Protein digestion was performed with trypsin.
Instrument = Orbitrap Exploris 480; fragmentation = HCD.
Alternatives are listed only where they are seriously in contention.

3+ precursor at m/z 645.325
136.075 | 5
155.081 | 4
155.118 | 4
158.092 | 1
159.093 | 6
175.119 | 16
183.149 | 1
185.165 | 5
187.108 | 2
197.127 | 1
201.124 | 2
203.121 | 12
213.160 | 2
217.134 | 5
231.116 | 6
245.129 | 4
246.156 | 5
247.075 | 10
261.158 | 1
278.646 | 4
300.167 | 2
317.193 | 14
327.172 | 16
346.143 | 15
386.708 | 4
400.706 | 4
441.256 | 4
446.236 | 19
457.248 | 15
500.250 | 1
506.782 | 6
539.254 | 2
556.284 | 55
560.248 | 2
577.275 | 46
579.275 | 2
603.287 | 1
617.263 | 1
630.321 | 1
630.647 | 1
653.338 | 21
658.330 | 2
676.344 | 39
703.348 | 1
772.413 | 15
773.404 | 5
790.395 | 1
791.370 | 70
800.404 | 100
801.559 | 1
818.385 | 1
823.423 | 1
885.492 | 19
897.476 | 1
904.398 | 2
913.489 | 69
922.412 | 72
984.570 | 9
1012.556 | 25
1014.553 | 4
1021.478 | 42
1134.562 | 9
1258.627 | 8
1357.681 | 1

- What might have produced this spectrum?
  RGQVDPFIVMDVMEAAR 99%

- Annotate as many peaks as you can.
  158.092: y1-NH3 | 175.119: y1 | 185.165: int. IV-CO | 203.121: int. VM-CO | 213.160: int. IV | 217.134: int. PF-CO | 231.116: int. VM | 245.129: int. PF | 246.156: y2 | 247.075: int. MD | 261.158: int. FI | 278.646: b5(2+) | 300.167: y3-NH3 | 317.193: y3 | 327.172: b6(2+) | 346.143: int. VMD | 400.706: b7(2+) | 441.256: b4 | 446.236: y4 | 457.248: b8(2+) | 506.782: b9(2+) | 539.254: b5-NH3 | 556.284: b5 | 560.248: y5-NH3 | 577.275: y5 | 653.338: b6 | 658.330: y6-H2O | 676.344: y6 | 703.348: int. PFIVMD | 772.413: a7 | 791.370: y7 | 800.404: b7 | 885.492: a8 | 904.398: y8-H2O | 913.489: b8 | 922.412: y8 | 1012.556: b9 | 1021.478: y9 | 1134.562: y10 | 1258.627: b11 | 1357.681: b12

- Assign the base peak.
  The ion b7 accounts for m/z 800.404: the first 7 residues (RGQVDPF), charge 1+.

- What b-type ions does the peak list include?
  b4, b5, b6, b7, b8, b9, b11 and b12.

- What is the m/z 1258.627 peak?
  m/z: 1258.627 | Ion: b11 | Description: the first 11 residues (RGQVDPFIVMD), charge 1+